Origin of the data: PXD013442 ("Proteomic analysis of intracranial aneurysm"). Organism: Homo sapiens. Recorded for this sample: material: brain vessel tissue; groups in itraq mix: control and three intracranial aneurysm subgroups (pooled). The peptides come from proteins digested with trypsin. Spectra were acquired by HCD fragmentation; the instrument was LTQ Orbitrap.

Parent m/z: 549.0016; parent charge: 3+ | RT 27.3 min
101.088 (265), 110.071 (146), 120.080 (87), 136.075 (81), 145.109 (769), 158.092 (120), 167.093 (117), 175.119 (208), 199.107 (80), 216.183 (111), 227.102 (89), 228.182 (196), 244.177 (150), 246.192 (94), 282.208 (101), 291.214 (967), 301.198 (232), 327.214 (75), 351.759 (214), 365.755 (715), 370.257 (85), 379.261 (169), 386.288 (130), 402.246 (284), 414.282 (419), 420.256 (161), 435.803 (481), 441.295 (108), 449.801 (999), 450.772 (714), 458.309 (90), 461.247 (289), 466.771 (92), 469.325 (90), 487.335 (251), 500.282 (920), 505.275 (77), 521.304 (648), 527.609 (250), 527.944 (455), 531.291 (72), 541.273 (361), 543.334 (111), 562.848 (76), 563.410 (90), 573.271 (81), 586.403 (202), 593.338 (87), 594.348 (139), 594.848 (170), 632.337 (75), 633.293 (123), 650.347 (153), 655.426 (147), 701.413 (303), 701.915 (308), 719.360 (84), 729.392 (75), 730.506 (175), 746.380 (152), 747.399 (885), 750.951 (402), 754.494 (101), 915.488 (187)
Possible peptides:
  (itraq4)-VTIK(itraq4)PAPETEK(itraq4), probability 99%
Precursor error: +0.4 ppm; Matched intensity: 54%; Organism: Homo sapiens
Peak annotations: 291.21 y1; 420.26 y2; 521.30 y3; 650.35 y4; 747.40 y5; 915.49 y7; 594.35 y8²⁺; 701.41 y10²⁺; 244.18 b1; 458.31 b3; 730.51 b4; 365.76 b4²⁺; 414.28 b5²⁺; 449.80 b6²⁺; 562.85 b8²⁺; 402.25 y2-H2O; 632.34 y4-H2O; 729.39 y5-H2O; 327.21 b2-H2O; 216.18 a1; 199.11 int(PE-CO); 227.10 int(PE); 370.26 int(K(itraq4)P); 386.29 int(IK(itraq4)); 441.30 int(K(itraq4)PA); 469.33 int(TIK(itraq4)-H2O); 487.34 int(TIK(itraq4)); 145.11 tag ion; 594.85 y8²⁺ 13C; 701.92 y10²⁺ 13C